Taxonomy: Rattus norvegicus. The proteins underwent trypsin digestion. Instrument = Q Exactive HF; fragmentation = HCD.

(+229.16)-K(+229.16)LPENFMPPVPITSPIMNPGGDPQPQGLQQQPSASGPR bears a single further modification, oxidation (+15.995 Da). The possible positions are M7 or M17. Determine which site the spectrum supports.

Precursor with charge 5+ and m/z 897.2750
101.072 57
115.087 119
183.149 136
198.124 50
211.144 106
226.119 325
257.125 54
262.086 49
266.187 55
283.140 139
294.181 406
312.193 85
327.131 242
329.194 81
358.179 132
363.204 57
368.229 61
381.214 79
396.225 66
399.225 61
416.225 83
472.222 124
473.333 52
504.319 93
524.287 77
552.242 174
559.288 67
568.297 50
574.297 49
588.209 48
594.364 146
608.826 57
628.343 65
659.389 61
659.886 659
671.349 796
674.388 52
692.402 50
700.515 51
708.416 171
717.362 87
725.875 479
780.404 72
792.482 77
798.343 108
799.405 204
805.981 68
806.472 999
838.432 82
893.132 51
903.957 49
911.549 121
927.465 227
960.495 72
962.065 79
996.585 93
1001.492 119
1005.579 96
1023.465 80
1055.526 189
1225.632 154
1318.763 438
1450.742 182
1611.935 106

The modification must be on M17, not on M7, to fit b7²⁺ at 659.886, b10²⁺ at 806.472 and b7 at 1318.763. The peptide is (+229.16)-K(+229.16)LPENFMPPVPITSPIM(+15.99)NPGGDPQPQGLQQQPSASGPR, with the modification on M17.

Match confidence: secure
Peaks accounted for: 329.194 y3 | 416.225 y4 | 574.297 y6 | 671.349 y7 | 799.405 y8 | 927.465 y9 | 1055.526 y10 | 1225.632 y12 | 1450.742 y14 | 725.875 y14²⁺ | 838.432 y16²⁺ | 1001.492 y20²⁺ | 700.515 b2 | 594.364 b6²⁺ | 1318.763 b7 | 659.886 b7²⁺ | 708.416 b8²⁺ | 1611.935 b10 | 806.472 b10²⁺ | 911.549 b12²⁺ | 962.065 b13²⁺ | 1005.579 b14²⁺ | 717.362 y14-NH3²⁺ | 996.585 b14-H2O²⁺ | 183.149 int LP-CO | 198.124 int PQ-CO | 211.144 int LP | 226.119 int PQ | 257.125 int QQ | 262.086 int M(+15.99)N | 283.140 int PQG | 294.181 int PPV | 312.193 int PIT | 327.131 int PGGD | 358.179 int PIM(+15.99) | 396.225 int PQGL | 399.225 int PITS | 472.222 int PIM(+15.99)N | 504.319 int PPVPI | 524.287 int PQGLQ | 552.242 int PGGDPQ | 101.072 imm. Q